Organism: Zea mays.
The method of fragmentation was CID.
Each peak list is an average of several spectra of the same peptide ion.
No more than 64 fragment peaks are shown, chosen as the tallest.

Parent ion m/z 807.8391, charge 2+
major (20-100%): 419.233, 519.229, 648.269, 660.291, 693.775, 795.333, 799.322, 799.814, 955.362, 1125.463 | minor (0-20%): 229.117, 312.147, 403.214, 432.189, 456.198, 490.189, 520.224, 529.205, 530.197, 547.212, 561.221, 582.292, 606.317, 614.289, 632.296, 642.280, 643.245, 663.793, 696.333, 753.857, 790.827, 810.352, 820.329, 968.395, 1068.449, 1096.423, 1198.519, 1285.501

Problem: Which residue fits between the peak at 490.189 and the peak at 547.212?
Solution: A gap of 57.023 fits glycine (G), residue mass 57.021.

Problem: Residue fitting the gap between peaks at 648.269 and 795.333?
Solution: The step is 147.064; phenylalanine (F) has residue mass 147.068 and matches it.

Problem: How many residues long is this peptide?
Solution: 13 residues long.

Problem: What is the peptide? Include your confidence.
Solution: EVTC[Carbamidomethyl]GIC[Carbamidomethyl]FESC[Carbamidomethyl]PR
Estimated confidence: 0.99

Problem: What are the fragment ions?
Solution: b2 (229.117); b3-H2O (312.147); y3 (432.189); b4 (490.189); y4 (519.229); y4 isotope (520.224); b5-H2O (529.205); b5 (547.212); a6 (632.296); b6-H2O (642.280); y10^2+ (643.245); y5 (648.269); b6 (660.291); y11^2+ (693.775); y6 (795.333); precursor-NH3^2+ (799.322); precursor-NH3^2+ isotope (799.814); b7 (820.329); y7 (955.362); y8 (1068.449); b9 (1096.423); y9 (1125.463); y10 (1285.501)

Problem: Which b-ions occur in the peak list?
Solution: b2, b4, b5, b6, b7 and b9.

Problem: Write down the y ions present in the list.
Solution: y3, y4, y5, y6, y7, y8, y9, y10 and y11.

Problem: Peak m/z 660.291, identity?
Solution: The signal at m/z 660.291 is annotated b6: the first 6 residues (EVTCGI), charge 1+.